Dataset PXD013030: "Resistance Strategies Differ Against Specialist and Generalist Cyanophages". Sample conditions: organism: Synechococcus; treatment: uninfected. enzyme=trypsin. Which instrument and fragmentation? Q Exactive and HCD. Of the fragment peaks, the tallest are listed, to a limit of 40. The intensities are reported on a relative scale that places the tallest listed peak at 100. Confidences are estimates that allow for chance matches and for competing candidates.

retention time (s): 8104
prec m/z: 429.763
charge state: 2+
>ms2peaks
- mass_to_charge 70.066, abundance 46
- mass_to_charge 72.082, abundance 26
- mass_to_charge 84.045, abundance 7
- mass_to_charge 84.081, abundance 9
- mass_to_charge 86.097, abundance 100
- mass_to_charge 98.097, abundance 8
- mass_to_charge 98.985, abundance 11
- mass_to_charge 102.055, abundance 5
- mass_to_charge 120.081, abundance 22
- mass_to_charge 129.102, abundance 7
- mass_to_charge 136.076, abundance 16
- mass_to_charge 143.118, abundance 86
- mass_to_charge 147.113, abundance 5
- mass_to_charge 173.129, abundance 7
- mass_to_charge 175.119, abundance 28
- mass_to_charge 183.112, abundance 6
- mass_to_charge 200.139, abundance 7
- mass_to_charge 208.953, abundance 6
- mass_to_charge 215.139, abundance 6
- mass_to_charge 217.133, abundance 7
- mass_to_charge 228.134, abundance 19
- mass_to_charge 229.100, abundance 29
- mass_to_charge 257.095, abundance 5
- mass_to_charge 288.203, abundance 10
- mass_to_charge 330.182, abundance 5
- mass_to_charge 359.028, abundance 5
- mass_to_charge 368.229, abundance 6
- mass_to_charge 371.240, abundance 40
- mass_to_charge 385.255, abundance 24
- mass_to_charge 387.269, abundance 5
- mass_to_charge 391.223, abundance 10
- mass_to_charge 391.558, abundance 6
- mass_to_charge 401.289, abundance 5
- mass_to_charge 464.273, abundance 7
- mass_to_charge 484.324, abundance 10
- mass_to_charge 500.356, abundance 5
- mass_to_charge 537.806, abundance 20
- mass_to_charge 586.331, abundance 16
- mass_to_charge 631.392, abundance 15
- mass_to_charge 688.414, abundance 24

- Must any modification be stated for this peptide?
  Yes, report carbamidomethylation on the N-terminus.

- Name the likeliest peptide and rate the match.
  * (+57.02)-LGFVPLR: highly likely

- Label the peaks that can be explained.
  86.097 → Imm-L/I
143.118 → a1
70.066 → Imm-P
175.119 → y1
72.082 → Imm-V
688.414 → y6
385.255 → y3
120.081 → Imm-F
228.134 → b2
631.392 → y5
484.324 → y4
288.203 → y2
200.139 → a2
368.229 → y3-NH3

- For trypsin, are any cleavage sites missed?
  Zero missed sites.

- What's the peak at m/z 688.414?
  The peak at m/z 688.414 is y6: the last 6 residues (GFVPLR), charge 1+.

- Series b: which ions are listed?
  b2.

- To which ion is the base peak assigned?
  Ion Imm-L/I is the peak at m/z 86.097: the immonium ion of leucine or isoleucine.